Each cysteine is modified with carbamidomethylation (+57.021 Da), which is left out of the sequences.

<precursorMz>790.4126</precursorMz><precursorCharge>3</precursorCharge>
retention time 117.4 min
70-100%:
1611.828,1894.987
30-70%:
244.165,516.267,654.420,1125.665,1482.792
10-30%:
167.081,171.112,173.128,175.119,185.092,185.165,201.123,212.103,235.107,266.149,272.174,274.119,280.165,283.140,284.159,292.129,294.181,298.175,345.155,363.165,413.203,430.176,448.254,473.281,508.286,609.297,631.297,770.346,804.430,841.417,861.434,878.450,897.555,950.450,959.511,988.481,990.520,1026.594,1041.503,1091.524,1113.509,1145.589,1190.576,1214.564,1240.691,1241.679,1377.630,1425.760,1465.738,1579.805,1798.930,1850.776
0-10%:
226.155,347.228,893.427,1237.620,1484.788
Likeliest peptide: KKPNAVSGTFDFSSVCSSIIPK
Chance of being right: 60%
Could also be: none of these 40%
Assignments: y2-H2O at 226.155, y2 at 244.165, y7 at 804.430, b18++ at 950.450, y9 at 990.520, b11 at 1145.589

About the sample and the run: The sample material stems from Schistosoma mansoni. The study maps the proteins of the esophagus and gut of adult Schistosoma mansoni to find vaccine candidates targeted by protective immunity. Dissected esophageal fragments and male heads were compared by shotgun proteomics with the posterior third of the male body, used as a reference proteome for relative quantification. Recorded for this sample: material: male head; time: adult, 45 days after mouse infection; sex: male. Proteins were digested with trypsin.